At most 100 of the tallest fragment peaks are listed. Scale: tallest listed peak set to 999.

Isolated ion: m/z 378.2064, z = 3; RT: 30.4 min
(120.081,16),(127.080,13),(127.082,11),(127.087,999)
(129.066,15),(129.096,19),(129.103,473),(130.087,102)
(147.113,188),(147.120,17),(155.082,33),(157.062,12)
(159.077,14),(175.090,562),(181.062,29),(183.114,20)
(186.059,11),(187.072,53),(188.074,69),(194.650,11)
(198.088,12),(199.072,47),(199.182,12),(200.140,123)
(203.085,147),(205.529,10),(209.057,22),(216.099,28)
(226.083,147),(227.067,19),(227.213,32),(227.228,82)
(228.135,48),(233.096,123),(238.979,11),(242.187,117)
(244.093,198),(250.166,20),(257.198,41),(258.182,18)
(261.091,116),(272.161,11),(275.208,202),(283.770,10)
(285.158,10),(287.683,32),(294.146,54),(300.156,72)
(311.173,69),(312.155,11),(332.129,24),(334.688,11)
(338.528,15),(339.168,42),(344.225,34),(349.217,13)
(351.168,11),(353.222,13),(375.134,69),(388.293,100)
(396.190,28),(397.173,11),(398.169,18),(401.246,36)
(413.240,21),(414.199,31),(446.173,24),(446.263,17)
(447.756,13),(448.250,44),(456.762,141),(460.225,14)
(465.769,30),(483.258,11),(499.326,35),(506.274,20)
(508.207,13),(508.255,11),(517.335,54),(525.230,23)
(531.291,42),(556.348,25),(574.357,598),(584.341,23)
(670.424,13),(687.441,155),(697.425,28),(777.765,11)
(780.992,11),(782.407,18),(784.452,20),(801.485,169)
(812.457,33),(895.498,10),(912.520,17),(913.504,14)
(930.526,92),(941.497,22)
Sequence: AMENIGEIKK
Chance of being right: 99%
Chemical formula: C48H85N13O16S | Bond coverage: 9 of 9 | Source protein: Probable ATP-dependent RNA helicase DDX46 (ddx46, Q4TVV3) | Position in protein: 146-155 | Stretches of unproven order: none
Annotation: y1 (147.113); y2 (275.208); y3 (388.293); y3++ (194.650); y4 (517.335); y5 (574.357); y5++ (287.683); y6 (687.441); y6++ (344.225); y7 (801.485); y7++ (401.246); y8 (930.526); y8++ (465.769); y9++ (531.291); b2 (203.085); b3 (332.129); b4 (446.173); y1-H2O (129.103); y1-NH3 (130.087); y2-H2O (257.198); y2-NH3 (258.182); y4-H2O (499.326); y4-H2O++ (250.166); y5-H2O (556.348); y7-NH3 (784.452); y8-H2O (912.520); y8-NH3 (913.504); y8-H2O++ (456.762); a2 (175.090); internal-GE-CO (159.077); internal-GE (187.072); internal-NI-CO (200.140); internal-EN-CO (216.099); internal-EN-H2O (226.083); internal-NI (228.135); internal-ME-CO (233.096); internal-IK (242.187); internal-EN (244.093); internal-ME (261.091); internal-NIG (285.158); internal-IGE (300.156); internal-MEN (375.134); internal-IGEI (413.240); internal-ENIG (414.199)

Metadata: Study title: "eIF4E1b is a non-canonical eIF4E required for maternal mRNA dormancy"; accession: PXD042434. The sample was sourced from Danio rerio. The proteins underwent trypsin digestion. The data were collected using HCD fragmentation.